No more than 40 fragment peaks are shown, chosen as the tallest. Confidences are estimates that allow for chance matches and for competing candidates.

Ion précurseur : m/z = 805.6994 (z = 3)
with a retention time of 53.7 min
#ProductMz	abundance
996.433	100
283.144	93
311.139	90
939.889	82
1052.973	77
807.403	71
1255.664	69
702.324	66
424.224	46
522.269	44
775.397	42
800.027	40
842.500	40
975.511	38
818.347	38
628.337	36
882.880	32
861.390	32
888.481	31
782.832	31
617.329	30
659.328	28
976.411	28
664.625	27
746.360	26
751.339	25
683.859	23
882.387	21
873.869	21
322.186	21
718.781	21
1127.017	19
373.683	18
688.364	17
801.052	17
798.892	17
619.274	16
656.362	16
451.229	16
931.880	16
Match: YFILDQAKDDTEDDSHAEFR
Probability: 99%
Modified residues: none; Formula: C105H151N27O39; Precursor error: +4.2 ppm; Explained intensity: 65%; Bond coverage: 15 of 19; Neutral mass: 2414.076 Da; Order not fixed by the main ion series: D9-E12, F19-R20
Identified fragments:
y17^2	996.43
a2	283.14
b2	311.14
y16^2	939.89
y18^2	1052.97
y18^3	702.32
b3	424.22
y4	522.27
precursor-17^3	800.03
y14^2	818.35
y7	861.39
y13^2	782.83
y5	659.33
y8	976.41
y17^3	664.63
y6	746.36
y19^3	751.34
y15^2	882.39
y15-17^2	873.87
y2	322.19
y12^2	718.78
y6^2	373.68
y3	451.23

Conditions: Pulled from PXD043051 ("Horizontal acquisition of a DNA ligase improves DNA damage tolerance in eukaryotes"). The sample is from Adineta vaga. Recorded for this sample: material: whole animal soluble protein extract. Protease used: trypsin. MS/MS acquired on timsTOF Pro.